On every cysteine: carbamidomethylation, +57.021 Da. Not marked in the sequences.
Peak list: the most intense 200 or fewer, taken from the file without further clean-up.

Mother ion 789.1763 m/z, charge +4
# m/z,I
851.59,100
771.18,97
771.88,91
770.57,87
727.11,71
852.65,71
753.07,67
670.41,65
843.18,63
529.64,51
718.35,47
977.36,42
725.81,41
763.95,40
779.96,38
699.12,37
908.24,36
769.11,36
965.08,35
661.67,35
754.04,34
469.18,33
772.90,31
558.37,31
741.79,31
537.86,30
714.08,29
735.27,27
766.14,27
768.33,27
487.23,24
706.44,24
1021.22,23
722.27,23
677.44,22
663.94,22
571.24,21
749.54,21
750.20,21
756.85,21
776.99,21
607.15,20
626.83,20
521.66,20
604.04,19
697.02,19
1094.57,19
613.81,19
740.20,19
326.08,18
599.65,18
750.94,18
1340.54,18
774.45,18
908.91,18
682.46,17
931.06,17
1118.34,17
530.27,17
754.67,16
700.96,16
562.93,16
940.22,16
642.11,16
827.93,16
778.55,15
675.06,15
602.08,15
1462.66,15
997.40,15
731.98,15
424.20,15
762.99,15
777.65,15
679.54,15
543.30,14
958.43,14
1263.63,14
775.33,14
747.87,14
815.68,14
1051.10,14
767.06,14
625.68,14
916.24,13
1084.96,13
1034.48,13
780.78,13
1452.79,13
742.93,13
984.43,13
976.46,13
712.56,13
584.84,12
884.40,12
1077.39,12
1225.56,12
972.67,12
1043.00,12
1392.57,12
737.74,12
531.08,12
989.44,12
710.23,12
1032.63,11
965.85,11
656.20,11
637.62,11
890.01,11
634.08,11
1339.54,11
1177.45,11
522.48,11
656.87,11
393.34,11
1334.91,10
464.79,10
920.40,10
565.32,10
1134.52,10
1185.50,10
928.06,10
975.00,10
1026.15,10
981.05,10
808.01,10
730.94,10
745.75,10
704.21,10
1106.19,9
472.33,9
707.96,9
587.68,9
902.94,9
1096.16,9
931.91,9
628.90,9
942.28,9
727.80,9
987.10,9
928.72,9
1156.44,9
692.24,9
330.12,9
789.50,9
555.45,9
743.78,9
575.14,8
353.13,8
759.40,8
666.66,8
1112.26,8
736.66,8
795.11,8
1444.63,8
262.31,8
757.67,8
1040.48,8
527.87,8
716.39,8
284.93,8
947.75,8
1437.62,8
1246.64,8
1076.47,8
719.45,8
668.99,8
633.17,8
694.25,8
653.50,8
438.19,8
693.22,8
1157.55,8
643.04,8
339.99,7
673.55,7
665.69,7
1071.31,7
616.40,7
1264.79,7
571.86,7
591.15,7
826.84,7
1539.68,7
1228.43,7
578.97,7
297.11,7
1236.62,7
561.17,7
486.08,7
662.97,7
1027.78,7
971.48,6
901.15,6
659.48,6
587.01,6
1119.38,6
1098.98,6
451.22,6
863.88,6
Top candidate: ILDDALKDLDINIDPLLPPEAAVDDPKPK, near certain, 99%
Modified residues: none
Chemical formula: C142H233N33O47
Calculated monoisotopic mass: 3152.6857 Da
Intensity explained: 17%
Source protein: Uncharacterized protein (PMACD_LOCUS2208, A0A821N2N4)
Precursor neutral mass: 3152.676 Da
Residues whose order the peaks leave open: I1-K7, P15-L17, A21-V23, P26-K29
Ions assigned:
mz,ion
469.18,y4
529.64,y15+++
670.41,b12++
699.12,y6
727.11,b13++
769.11,b7
851.59,y16++
884.40,b8
908.24,y17++
940.22,y9
965.08,y18++
997.40,b9
1043.00,b19++
1112.26,b10
1225.56,b11
1263.63,y12
1264.79,y12 iso1
1339.54,b12

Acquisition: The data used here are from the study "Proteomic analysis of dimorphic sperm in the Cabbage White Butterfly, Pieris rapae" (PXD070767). Taxon: Pieris rapae rapae. The sample: health: wild-caught adult male. Digestion protease: trypsin. Instrument: Orbitrap Fusion Lumos (fragmentation by CID). Fragment tolerance: 0.5 m/z.